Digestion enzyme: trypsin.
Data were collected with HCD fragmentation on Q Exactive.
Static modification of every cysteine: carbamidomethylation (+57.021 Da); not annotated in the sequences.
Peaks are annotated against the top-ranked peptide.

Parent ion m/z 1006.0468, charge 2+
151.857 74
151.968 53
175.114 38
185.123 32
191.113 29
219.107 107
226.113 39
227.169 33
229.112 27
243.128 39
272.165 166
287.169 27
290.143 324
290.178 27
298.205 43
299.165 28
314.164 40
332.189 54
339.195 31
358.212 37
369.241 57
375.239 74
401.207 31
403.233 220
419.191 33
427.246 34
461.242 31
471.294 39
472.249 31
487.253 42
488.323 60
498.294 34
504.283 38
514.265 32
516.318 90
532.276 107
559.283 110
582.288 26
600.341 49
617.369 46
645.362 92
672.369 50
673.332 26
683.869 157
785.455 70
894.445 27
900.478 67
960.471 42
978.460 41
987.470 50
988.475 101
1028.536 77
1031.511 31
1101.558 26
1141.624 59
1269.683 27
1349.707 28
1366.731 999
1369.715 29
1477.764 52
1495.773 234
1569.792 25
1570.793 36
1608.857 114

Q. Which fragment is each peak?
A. {"y4": 472.249, "y5 +S": 559.283, "y6 +L": 672.369, "y7 +L": 785.455, "y8 +D": 900.478, "y9 +Q": 1028.536, "y10 +L": 1141.624, "y11 +Q": 1269.683, "y12 +P": 1366.731, "y12²⁺": 683.869, "y13 +E": 1495.773, "y14 +L": 1608.857, "b4": 403.233, "b5 +L": 516.318, "b6 +E": 645.362, "y12-NH3": 1349.707, "y13-H2O": 1477.764, "a4": 375.239, "a5": 488.323, "a6": 617.369, "internal-PQLQD": 582.288}

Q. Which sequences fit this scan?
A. AFALLEPQLQDLLSAEPR (confidence 99%)

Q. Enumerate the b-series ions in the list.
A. b4, b5 and b6.

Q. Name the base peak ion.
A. m/z 1366.731 is labelled y12, which refers to the last 12 residues (PQLQDLLSAEPR), charge 1+.